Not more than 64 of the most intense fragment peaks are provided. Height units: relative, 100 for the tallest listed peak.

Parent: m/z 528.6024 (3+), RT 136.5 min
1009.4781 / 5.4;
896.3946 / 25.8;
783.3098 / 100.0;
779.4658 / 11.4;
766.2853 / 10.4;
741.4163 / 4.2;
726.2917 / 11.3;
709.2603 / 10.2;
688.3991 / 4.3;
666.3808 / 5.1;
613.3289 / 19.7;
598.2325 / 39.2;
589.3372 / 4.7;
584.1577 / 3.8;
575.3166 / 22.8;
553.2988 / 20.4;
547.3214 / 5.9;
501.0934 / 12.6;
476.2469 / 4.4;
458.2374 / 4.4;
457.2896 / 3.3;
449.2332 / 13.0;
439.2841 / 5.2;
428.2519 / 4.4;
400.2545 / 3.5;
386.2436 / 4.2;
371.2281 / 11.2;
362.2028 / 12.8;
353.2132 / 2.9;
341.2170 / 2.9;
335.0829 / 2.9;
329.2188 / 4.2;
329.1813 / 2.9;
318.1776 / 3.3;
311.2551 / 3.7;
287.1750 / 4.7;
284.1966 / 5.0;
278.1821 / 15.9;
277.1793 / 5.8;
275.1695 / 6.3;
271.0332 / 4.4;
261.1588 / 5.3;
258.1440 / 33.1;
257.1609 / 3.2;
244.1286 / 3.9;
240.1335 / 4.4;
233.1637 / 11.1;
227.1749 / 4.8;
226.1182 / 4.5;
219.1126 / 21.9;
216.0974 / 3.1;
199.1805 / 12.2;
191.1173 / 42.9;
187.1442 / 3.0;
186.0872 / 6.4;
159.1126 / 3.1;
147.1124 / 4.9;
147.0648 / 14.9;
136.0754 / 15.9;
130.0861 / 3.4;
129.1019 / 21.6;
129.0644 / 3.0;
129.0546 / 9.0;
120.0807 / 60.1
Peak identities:
m/z 147.1124: y1
m/z 275.1695: y2
m/z 362.2028: y3
m/z 449.2332: y4
m/z 598.2325: y5
m/z 726.2917: y6
m/z 783.3098: y7
m/z 896.3946: y8
m/z 1009.4781: y9
m/z 219.1126: b2
m/z 318.1776: b3
m/z 575.3166: b6
m/z 688.3991: b7
m/z 129.1019: y1-H2O
m/z 130.0861: y1-NH3
m/z 257.1609: y2-H2O
m/z 258.1440: y2-NH3
m/z 709.2603: y6-NH3
m/z 766.2853: y7-NH3
m/z 191.1173: a2
m/z 547.3214: a6
m/z 186.0872: int. GQ
m/z 199.1805: int. LL-CO
m/z 216.0974: int. SQ
m/z 226.1182: int. VSG-H2O
m/z 227.1749: int. LL
m/z 244.1286: int. VSG
m/z 284.1966: int. GLL
m/z 335.0829: int. GQC(mmts)
m/z 371.2281: int. SGLL
m/z 120.0807: imm. F
Suggested sequence: AFVSGLLIGQC(mmts)SSQK (0.99)
PTMs: methylthio (MMTS) blocking on C11
Precursor error: +0.4 ppm
Bonds covered: 11 of 14
Organism: Homo sapiens

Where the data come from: Derived from Homo sapiens. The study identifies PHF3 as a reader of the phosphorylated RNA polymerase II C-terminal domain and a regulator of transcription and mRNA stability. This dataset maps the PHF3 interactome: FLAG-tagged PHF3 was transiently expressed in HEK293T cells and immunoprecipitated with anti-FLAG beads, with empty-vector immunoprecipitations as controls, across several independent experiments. Sample conditions: strain: HEK293T; material: cells (anti-FLAG immunoprecipitate); treatment: empty vector control; time: 48 h after transfection; extract: glycine eluate, trypsin digest. Protease: trypsin. Instrument: Q Exactive, HCD.